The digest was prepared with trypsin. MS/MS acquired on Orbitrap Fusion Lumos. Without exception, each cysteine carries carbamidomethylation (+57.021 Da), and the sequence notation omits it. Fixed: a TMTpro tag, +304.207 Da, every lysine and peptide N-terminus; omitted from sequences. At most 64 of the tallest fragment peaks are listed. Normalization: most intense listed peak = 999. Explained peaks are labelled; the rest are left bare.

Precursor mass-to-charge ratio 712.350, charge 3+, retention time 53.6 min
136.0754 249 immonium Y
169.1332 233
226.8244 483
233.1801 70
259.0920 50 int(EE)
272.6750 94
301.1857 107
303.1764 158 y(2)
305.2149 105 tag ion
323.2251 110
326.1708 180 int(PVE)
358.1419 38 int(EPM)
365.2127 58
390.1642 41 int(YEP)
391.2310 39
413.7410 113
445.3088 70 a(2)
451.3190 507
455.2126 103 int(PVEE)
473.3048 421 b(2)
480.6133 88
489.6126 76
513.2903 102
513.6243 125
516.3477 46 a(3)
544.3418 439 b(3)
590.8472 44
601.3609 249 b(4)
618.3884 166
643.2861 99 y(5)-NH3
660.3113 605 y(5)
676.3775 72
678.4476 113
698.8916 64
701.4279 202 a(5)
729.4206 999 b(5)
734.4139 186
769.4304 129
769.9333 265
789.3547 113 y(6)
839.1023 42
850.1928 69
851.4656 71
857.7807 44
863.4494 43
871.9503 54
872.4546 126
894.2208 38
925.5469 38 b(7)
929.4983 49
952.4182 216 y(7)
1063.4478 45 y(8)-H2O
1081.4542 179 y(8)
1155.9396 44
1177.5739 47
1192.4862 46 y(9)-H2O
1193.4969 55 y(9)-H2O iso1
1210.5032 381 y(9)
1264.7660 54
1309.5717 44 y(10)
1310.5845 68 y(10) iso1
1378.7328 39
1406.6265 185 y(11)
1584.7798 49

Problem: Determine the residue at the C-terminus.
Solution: R, arginine.

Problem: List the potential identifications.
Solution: PAAGQPVEEYEPMEQR [firm]

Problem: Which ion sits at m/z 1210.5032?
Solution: m/z 1210.5032 is labelled y(9), which refers to the last 9 residues (EEYEPMEQR), charge 1+.

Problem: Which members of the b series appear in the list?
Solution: b2, b3, b4, b5 and b7.